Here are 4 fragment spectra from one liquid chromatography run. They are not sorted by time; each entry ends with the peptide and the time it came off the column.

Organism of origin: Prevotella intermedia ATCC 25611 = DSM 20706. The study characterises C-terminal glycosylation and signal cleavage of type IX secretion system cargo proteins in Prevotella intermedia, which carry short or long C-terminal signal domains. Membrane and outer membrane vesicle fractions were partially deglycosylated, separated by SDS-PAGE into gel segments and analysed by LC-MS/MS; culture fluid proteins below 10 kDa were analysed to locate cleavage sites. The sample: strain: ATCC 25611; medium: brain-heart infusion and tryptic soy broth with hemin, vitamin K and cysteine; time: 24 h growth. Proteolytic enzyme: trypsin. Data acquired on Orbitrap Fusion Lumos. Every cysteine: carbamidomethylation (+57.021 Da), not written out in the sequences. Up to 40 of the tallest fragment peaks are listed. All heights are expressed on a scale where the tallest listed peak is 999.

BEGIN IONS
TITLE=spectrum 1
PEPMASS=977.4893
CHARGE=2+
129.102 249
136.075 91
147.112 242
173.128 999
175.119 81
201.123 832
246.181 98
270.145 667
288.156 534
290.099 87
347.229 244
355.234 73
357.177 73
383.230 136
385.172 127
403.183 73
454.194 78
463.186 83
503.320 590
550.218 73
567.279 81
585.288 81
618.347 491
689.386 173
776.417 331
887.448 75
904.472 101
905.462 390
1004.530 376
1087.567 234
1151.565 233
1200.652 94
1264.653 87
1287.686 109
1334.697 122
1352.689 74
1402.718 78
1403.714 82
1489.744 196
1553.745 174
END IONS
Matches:
* TVSISDSLM[Oxidation]VESAN[Deamidated]GVTVK, probability 99%
Assigned peaks: 147.11 [y1], 246.18 [y2], 347.23 [y3], 503.32 [y5], 618.35 [y6], 689.39 [y7], 776.42 [y8], 905.46 [y9], 1004.53 [y10], 1151.57 [y11], 1264.65 [y12], 1553.75 [y15], 201.12 [b2], 288.16 [b3], 129.10 [y1-H2O], 887.45 [y9-H2O], 1087.57 [y11-CH4SO], 567.28 [y11-H2O++], 1200.65 [y12-CH4SO], 1287.69 [y13-CH4SO], 1402.72 [y14-CH4SO], 1489.74 [y15-CH4SO], 270.15 [b3-H2O], 383.23 [b4-H2O], 585.29 [b6-H2O], 173.13 [a2], 290.10 [internal SDS], 403.18 [internal SISD], 463.19 [internal DSLM[Oxidation]], 1403.71 [y14-CH4SO 13C]
Retention time: 42.7 min

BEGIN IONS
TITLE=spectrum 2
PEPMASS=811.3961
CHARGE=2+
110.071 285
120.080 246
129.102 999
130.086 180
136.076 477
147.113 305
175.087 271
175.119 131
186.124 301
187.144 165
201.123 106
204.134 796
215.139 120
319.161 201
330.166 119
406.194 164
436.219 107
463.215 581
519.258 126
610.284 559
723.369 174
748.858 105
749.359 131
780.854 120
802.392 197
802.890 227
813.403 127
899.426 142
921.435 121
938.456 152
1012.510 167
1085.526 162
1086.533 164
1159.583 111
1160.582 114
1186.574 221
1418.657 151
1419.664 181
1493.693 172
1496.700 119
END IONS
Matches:
* KGSYTFQSLFGSN[Deamidated]GK, probability 99%
Assigned peaks: 147.11 [y1], 204.13 [y2], 319.16 [y3], 406.19 [y4], 463.22 [y5], 610.28 [y6], 723.37 [y7], 938.46 [y9], 1085.53 [y10], 1186.57 [y11], 1493.69 [y14], 186.12 [b2], 436.22 [b4], 899.43 [b8], 1012.51 [b9], 1159.58 [b10], 1418.66 [b13], 129.10 [y1-H2O], 130.09 [y1-NH3], 921.44 [y9-NH3], 519.26 [b5-H2O], 802.39 [precursor-H2O++], 802.89 [precursor-NH3++], 201.12 [internal SL], 120.08 [immonium F], 136.08 [immonium Y], 1086.53 [y10 13C], 1160.58 [b10 13C], 1419.66 [b13 13C]
Retention time: 37.8 min

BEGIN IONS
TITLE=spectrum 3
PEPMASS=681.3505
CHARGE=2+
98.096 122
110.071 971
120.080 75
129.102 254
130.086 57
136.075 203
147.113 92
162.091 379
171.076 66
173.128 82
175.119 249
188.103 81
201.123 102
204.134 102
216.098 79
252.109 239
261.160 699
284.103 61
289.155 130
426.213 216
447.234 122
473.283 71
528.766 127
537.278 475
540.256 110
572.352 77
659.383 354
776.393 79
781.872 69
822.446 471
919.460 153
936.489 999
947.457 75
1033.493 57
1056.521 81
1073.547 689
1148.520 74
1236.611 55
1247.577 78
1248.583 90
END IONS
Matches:
* [Delta:H(2)C(2)]-VYHNYSVNALR, probability 85%
Assigned peaks: 175.12 [y1], 473.28 [y4], 572.35 [y5], 659.38 [y6], 822.45 [y7], 936.49 [y8], 1073.55 [y9], 537.28 [y9++], 1236.61 [y10], 289.16 [b2], 426.21 [b3], 540.26 [b4], 919.46 [y8-NH3], 1056.52 [y9-NH3], 528.77 [y9-NH3++], 98.10 [a1], 261.16 [a2], 252.11 [internal HN], 110.07 [immonium H], 136.08 [immonium Y]
Retention time: 33.4 min

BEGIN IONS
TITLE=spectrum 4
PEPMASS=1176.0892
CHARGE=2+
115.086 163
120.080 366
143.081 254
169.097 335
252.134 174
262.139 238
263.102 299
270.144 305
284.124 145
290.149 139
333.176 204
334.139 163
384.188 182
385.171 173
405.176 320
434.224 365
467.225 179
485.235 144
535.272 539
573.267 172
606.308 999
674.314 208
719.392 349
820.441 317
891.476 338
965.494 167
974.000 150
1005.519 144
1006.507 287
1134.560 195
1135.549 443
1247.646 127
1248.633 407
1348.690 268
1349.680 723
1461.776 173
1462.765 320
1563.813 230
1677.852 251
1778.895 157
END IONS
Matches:
* AAFDPATNTLTLEN[Deamidated]ATIATTADK, probability 95%
Assigned peaks: 262.14 [y2], 333.18 [y3], 434.22 [y4], 535.27 [y5], 606.31 [y6], 719.39 [y7], 820.44 [y8], 891.48 [y9], 1006.51 [y10], 1135.55 [y11], 1248.63 [y12], 1349.68 [y13], 1462.77 [y14], 1563.81 [y15], 1677.85 [y16], 1778.90 [y17], 974.00 [y19++], 143.08 [b2], 290.15 [b3], 405.18 [b4], 573.27 [b6], 674.31 [b7], 965.49 [y19-NH3++], 115.09 [a2], 169.10 [internal PA], 252.13 [internal PAT-H2O], 263.10 [internal FD], 270.14 [internal PAT], 284.12 [internal DPA], 334.14 [internal AFD], 384.19 [internal PATN], 385.17 [internal DPAT], 485.24 [internal PATNT], 120.08 [immonium F]
Retention time: 48.3 min